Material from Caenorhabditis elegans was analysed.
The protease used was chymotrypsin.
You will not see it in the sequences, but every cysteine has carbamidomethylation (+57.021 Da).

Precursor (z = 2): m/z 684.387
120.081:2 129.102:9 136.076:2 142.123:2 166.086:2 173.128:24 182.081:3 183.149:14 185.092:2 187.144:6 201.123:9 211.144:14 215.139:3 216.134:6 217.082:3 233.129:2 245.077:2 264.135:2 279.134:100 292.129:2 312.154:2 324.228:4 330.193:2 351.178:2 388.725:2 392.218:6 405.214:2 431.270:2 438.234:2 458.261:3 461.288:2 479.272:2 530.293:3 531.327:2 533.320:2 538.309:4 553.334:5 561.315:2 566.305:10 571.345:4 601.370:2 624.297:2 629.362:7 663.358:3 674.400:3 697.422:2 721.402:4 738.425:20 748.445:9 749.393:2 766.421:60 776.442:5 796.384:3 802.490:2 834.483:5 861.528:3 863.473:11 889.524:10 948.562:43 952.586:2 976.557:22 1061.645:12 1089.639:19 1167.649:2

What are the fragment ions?
  182.081 y1
  279.134 y2
  392.218 y3
  1167.649 y10
  201.123 b2
  530.293 b5
  629.362 b6
  766.421 b7
  863.473 b8
  976.557 b9
  1089.639 b10
  749.393 b7-NH3
  173.128 a2
  601.370 a6
  738.425 a7
  948.562 a9
  1061.645 a10
  183.149 int(PI-CO)
  211.144 int(PI)
  216.134 int(SK)
  324.228 int(PII)
  351.178 int(NVH)
  461.288 int(HPII)
  479.272 int(KNVH)
  136.076 imm Y

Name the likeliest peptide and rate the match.
SISKNVHPIIPY
Est. probability: 99%

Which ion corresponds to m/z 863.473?
m/z: 863.473 | Ion: b8 | Description: the first 8 residues (SISKNVHP), charge 1+

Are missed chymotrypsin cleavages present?
None present.